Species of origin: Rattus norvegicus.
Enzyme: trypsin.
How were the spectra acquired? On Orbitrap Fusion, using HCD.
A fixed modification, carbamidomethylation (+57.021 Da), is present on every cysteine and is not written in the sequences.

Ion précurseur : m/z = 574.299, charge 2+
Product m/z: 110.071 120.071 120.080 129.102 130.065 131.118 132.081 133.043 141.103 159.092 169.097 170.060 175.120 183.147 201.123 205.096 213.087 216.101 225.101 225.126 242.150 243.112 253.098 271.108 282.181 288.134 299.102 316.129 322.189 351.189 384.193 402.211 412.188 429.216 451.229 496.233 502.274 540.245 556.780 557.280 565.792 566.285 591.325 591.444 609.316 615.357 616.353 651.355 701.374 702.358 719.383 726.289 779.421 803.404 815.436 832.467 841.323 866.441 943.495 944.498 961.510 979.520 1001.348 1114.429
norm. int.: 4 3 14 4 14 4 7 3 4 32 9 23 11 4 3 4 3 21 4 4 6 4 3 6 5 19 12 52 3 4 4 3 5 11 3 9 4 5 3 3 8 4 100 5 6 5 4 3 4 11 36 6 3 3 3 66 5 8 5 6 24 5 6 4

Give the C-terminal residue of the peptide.
Residue: arginine (R).

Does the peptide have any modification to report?
The answer is no.

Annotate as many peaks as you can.
175.120 y1 +R; 322.189 y2 +F; 591.325 y5 +PAT; 719.383 y6 +Q; 832.467 y7 +I; 961.510 y8 +E; 316.129 b2 +WE; 429.216 b3 +I; 701.374 y6-H2O; 702.358 y6-NH3; 351.189 y6-H2O 2+; 815.436 y7-NH3; 943.495 y8-H2O; 540.245 b4-NH3; 288.134 a2; 141.103 int. PA-CO; 169.097 int. PA; 242.150 int. IQ; 120.080 imm F; 159.092 imm W; 944.498 y8-H2O 13C

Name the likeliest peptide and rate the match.
WEIQPATFR - 0.99